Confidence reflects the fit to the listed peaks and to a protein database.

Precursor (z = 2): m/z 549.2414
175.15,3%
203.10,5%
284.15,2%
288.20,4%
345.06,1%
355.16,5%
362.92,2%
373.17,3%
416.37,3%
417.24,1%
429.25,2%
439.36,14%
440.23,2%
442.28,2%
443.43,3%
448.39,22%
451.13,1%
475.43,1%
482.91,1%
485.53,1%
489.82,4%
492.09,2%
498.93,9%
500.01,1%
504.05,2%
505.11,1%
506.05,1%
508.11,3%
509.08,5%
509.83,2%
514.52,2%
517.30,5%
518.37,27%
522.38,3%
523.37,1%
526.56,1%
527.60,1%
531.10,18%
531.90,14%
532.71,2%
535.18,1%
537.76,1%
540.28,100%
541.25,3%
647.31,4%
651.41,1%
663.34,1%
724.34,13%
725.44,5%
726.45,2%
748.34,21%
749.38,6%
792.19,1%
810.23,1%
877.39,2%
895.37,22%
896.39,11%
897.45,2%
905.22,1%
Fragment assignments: 288.20 -> y2 +IR, 647.31 -> y5 +DDE, 748.34 -> y6 +T, 895.37 -> y7 +M[Oxidation], 448.39 -> y7++, 498.93 -> y8++ +T, 203.10 -> b2 +TT, 439.36 -> y7-H2O++, 489.82 -> y8-H2O++, 540.28 -> parent-H2O++, 749.38 -> y6 isotope, 896.39 -> y7 isotope
Best match: TTM[Oxidation]TDDEIR [very strong]
Elemental formula: C42H72N12O20S | Theoretical neutral mass: 1096.4707 Da | Matched intensity: 58% | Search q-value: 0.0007 | Observed mass: 1096.468 Da

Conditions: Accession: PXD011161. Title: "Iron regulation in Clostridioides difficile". Organism: Clostridioides difficile 050-P50-2011. Cells lysed by sonication in urea/thiourea/CHAPS buffer, acetone precipitation, SDS-PAGE with lanes cut into 10 slices, in-gel trypsin digestion; nanoLC (self-packed C18, 80 min acetic acid/acetonitrile gradient) on an Orbitrap Elite. Experimental condition: material: cells (cytoplasmic proteome); genotype: wild type; treatment: high iron; dose: 15 µM iron; time: exponential growth phase; medium: Clostridium difficile minimal medium (CDMM). Protease used: trypsin. Instrument = LTQ Orbitrap Elite; fragmentation = CID. Fragments were measured at unit resolution, so match them within 0.5 m/z.